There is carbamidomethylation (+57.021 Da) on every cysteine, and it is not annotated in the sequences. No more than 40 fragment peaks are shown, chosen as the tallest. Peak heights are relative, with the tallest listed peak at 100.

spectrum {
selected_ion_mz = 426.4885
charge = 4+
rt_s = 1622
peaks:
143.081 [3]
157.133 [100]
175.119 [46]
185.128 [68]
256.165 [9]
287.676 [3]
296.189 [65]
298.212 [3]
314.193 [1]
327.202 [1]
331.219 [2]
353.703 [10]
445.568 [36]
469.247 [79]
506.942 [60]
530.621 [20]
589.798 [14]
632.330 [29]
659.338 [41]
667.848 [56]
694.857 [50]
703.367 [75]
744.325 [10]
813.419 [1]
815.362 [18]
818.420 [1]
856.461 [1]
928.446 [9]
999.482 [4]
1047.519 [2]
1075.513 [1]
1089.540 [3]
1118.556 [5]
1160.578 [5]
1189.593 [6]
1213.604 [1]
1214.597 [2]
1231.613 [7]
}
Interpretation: IALAAGQSREDFLRR, probability 0.99
Molecular formula: C73H123N25O22
Error: -1.5 ppm
Bonds covered: 9 of 14
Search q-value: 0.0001
Neutral mass: 1701.925 Da
Order not fixed by the main ion series: G6-E10, F12-L13
Interpreted peaks: y1 at 175.12 | y2 at 331.22 | y4²⁺ at 296.19 | y5²⁺ at 353.70 | y10²⁺ at 632.33 | y11²⁺ at 667.85 | y11³⁺ at 445.57 | y12²⁺ at 703.37 | y12³⁺ at 469.25 | y13³⁺ at 506.94 | y14³⁺ at 530.62 | b2 at 185.13 | b3 at 298.21 | y2-NH3 at 314.19 | y4-NH3²⁺ at 287.68 | y6-NH3 at 818.42 | y11-NH3²⁺ at 659.34 | y12-NH3²⁺ at 694.86 | a2 at 157.13 | internal AA at 143.08 | internal ALA at 256.17 | internal ALAA at 327.20

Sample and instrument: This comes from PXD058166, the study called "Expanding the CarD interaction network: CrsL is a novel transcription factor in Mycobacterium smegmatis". Species sampled: Mycolicibacterium smegmatis. Enzyme used for proteolysis: trypsin. Fragment spectra were generated by HCD and measured on Orbitrap Fusion Lumos.